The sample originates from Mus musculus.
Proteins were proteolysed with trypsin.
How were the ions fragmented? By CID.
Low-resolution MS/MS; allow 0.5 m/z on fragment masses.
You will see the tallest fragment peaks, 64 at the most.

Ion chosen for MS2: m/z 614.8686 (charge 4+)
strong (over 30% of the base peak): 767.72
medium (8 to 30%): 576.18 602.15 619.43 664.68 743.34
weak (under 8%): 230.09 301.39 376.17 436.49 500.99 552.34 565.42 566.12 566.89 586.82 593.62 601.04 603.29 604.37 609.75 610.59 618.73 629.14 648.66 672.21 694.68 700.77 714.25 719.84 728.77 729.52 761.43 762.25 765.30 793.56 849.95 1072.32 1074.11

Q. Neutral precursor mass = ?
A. With 1.00728 as the proton mass, (m/z − 1.00728) × 4 = 2455.445 Da.

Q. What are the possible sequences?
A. (tmt)-AAAAK(tmt)EEAPK(tmt)AEPEK(tmt), probability 0.99

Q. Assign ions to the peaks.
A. y1 376.17; b6^2 500.99; b7^2 565.42; b11^3 576.18; b8^2 601.04; y3 602.15; y3+i 603.29; prec-H2O^4 610.59; b12^3 619.43; y7^2 629.14; y8^2 664.68

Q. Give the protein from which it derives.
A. Brain acid soluble protein 1 (Basp1, Q91XV3), residues 77 to 91.

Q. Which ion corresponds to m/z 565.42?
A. m/z 565.42 = b7^2; the first 7 residues (AAAAKEE), charge 2+.

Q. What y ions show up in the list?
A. y1, y3, y7 and y8.

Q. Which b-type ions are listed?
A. b6, b7, b8, b11 and b12.